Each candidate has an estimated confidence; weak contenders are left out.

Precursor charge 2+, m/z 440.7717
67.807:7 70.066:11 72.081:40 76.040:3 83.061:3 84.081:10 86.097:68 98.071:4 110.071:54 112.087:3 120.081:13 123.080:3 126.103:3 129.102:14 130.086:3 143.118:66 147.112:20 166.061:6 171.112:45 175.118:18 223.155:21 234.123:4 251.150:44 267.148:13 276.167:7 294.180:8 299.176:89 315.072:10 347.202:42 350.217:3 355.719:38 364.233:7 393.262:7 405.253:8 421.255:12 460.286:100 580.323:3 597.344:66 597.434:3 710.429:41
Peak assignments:
- V immonium, 72.081
- L/I immonium, 86.097
- H immonium, 110.071
- R-NH3 immonium, 112.087
- a2, 143.118
- b2, 171.112
- y1, 175.118
- int(LH-CO), 223.155
- int(LH), 251.150
- y2, 276.167
- y5 2+, 299.176
- y3, 347.202
- int(VLH), 350.217
- y6 2+, 355.719
- int(LHI), 364.233
- a4, 393.262
- y7 2+, 405.253
- b4, 421.255
- y4, 460.286
- y5-NH3, 580.323
- y5, 597.344
- y6, 710.429
Putative peptide: AVLHIATR
Conf.: 99%
Molecular formula: C39H69N13O10 | Monoisotopic mass: 879.5290 Da | Precursor error: -0.2 ppm | Share of listed intensity explained: 85% | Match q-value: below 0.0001 | From protein: Glucose-6-phosphate isomerase (CHLRE_03g175400v5, A8IE23) | Residues: 162-169 | Taxon: Chlamydomonas reinhardtii

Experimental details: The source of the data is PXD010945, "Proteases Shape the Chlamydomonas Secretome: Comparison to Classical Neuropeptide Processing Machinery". This sample is of Chlamydomonas reinhardtii origin. Experimental condition: material: soluble secretome of mating gametes; extract: SDS-PAGE gel slice, tryptic digest. Enzymatic digestion was performed using trypsin. MS instrument: Orbitrap Fusion.